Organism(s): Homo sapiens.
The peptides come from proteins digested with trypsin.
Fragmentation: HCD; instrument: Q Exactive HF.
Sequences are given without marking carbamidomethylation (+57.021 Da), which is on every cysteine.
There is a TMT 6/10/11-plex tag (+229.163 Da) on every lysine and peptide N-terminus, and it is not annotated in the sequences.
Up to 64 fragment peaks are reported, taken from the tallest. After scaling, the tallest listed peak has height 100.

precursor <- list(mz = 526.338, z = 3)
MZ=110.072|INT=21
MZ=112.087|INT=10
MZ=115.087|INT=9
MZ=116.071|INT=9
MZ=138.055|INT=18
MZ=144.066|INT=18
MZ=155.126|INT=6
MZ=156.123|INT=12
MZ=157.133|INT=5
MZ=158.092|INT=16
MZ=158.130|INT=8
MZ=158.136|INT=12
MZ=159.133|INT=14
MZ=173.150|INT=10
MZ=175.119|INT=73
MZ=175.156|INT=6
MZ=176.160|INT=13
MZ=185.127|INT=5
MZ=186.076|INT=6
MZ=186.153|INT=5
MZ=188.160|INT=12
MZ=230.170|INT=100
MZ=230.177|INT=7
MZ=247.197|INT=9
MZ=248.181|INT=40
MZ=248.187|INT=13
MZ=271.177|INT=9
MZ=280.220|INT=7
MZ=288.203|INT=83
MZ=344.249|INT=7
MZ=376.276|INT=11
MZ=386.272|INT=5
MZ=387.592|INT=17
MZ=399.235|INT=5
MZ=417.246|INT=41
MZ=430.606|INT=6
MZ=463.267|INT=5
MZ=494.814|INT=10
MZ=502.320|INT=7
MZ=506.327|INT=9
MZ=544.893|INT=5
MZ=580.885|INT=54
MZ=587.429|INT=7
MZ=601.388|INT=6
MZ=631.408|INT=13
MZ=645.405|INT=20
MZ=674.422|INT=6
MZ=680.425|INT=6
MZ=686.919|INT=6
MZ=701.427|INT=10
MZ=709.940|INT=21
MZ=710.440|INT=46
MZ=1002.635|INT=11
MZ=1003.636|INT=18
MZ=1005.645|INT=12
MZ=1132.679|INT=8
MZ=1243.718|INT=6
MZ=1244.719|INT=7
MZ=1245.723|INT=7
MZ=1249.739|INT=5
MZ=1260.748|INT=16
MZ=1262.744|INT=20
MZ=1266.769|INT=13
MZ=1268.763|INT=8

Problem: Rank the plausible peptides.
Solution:
#1 KKTDELR	90%

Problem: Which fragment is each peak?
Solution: {"tag ion": 230.170, "y2": 288.203, "y1": 175.119, "b4++": 580.885, "y3": 417.246, "b5++": 645.405, "y1-NH3": 158.092, "imm. R-NH3": 112.087, "y2-NH3": 271.177, "b1": 587.429, "y3-H2O": 399.235}

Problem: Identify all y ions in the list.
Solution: y1, y2 and y3.

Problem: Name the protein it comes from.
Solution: Protein DEK (DEK, P35659), residues 101 to 107.

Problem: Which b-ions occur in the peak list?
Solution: b1, b4 and b5.

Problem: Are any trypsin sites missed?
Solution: Missed cleavage count: 2; located after K1 and K2.